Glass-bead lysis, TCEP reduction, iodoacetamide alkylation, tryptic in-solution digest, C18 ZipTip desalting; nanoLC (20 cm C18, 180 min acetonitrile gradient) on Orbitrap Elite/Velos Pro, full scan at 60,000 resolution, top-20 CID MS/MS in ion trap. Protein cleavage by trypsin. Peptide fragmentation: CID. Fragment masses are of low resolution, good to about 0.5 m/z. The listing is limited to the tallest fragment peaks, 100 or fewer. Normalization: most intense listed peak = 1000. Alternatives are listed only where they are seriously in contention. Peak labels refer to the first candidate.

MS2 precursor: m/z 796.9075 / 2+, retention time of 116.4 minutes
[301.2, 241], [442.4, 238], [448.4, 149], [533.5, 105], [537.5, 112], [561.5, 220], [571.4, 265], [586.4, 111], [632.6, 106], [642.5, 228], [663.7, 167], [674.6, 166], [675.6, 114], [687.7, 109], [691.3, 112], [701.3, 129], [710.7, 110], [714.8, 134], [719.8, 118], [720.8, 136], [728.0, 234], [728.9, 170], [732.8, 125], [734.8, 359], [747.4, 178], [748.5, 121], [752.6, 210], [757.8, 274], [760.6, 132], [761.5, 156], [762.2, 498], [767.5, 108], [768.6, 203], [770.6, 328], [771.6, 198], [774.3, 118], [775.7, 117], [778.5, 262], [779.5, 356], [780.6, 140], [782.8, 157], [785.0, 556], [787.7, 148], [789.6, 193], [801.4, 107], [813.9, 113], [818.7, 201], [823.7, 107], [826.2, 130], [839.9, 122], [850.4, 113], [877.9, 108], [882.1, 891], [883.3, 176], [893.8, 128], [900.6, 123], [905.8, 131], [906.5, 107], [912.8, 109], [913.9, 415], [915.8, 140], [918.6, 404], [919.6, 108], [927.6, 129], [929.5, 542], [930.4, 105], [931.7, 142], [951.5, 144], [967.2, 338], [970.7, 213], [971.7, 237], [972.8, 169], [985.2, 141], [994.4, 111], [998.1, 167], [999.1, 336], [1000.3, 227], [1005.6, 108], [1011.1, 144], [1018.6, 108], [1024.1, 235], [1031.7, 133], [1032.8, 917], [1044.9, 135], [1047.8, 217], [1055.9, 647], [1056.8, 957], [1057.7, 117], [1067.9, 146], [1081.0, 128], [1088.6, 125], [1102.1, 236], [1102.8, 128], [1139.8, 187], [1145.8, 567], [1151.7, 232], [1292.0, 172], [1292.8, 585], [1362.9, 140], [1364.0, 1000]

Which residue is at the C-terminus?
It is lysine (K).

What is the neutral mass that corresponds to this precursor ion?
By the relation M = (m/z − 1.00728) × 2, M is 1591.800 Da.

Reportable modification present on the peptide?
The answer is yes: a heavy SILAC label on K14.

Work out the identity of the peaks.
301.2 b3
442.4 y4
448.4 b4
533.5 a5
561.5 b5
571.4 y5
642.5 y6
789.6 y7
900.6 y8-H2O
918.6 y8
919.6 y8 13C
951.5 b8
1005.6 b9-NH3
1032.8 y9
1145.8 y10
1151.7 b10
1292.8 y11
1364.0 y12

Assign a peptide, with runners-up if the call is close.
TQAFLNEFAESLSK[Label:13C(6)15N(2)]
Conf.: 99%